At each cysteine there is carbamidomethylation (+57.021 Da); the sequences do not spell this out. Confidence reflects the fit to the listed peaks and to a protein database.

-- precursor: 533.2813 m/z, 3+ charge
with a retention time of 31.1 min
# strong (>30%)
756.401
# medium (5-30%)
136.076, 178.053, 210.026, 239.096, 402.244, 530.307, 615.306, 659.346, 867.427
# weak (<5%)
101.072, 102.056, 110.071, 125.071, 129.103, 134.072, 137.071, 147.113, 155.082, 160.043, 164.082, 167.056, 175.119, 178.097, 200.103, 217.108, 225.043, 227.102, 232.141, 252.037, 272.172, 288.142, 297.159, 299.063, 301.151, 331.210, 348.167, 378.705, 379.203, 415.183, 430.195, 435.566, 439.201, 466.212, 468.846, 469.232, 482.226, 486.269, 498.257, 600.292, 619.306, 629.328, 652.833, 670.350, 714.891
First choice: GKGSGVEVQPEQAVGR
ID confidence: secure, 99%
Elemental formula: C66H112N22O24; Precursor error: +0.1 ppm; Bonds covered: 9 of 15; Protein match: AB hydrolase-1 domain-containing protein (CHLRE_12g524600v5, A0A2K3D4B7); Protein's organism: Chlamydomonas reinhardtii; Measured neutral mass: 1596.822 Da; Order not shown by the fragments: G1-V6, V8-Q9
Marked peaks:
175.119 y(1) +R
232.141 y(2) +G
331.210 y(3) +V
402.244 y(4) +A
530.307 y(5) +Q
659.346 y(6) +E
756.401 y(7) +P
378.705 y(7)++
486.269 b(6)
615.306 b(7) +E
867.427 y(8)-NH3
469.232 b(6)-NH3
200.103 int QA
227.102 int PE
301.151 int GSGV
101.072 imm(Q)
102.056 imm(E)

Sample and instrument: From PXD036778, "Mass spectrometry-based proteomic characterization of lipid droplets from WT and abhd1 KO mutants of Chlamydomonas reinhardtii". The sample material stems from Chlamydomonas reinhardtii. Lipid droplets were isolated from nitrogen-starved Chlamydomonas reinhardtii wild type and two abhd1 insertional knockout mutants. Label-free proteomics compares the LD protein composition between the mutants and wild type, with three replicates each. Recorded for this sample: material: isolated lipid droplets; treatment: nitrogen starvation; genotype: abhd1-2 knockout. Peptides were generated by digestion with trypsin. Run on Q Exactive HF.